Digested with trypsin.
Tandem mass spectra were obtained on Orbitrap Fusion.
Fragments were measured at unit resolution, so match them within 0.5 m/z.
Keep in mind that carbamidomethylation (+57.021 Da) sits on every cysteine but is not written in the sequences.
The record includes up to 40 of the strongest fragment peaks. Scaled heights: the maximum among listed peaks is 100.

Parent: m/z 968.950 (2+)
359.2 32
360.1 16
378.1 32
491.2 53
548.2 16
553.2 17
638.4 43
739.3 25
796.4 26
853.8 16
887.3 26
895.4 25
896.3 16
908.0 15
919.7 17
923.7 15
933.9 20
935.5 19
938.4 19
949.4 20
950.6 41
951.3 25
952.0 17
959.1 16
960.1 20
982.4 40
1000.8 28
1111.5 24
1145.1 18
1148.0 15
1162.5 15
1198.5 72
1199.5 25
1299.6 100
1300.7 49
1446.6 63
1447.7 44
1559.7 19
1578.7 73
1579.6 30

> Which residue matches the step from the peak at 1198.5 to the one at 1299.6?
The peaks are 101.1 apart, matching threonine (T) with residue mass 101.0.

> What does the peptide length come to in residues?
Number of residues: 17.

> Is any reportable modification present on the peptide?
Yes, acetylation on the N-terminus.

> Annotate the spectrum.
359.2  y3
378.1  b3
491.2  b4
553.2  y5
638.4  b5
739.3  b6
796.4  y7
853.8  y15++
895.4  y8
896.3  y8 M+1
960.1  precursor-H2O++
982.4  y9
1111.5  y10
1198.5  y11
1199.5  y11 M+1
1299.6  y12
1300.7  y12 M+1
1446.6  y13
1447.7  y13 M+1
1559.7  y14
1578.7  b14
1579.6  b14 M+1

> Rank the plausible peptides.
(+42.01)-STFLFTSESVNEGHPDK (prob. 99%)

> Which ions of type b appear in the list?
b3, b4, b5, b6 and b14.

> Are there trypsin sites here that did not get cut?
Zero missed sites.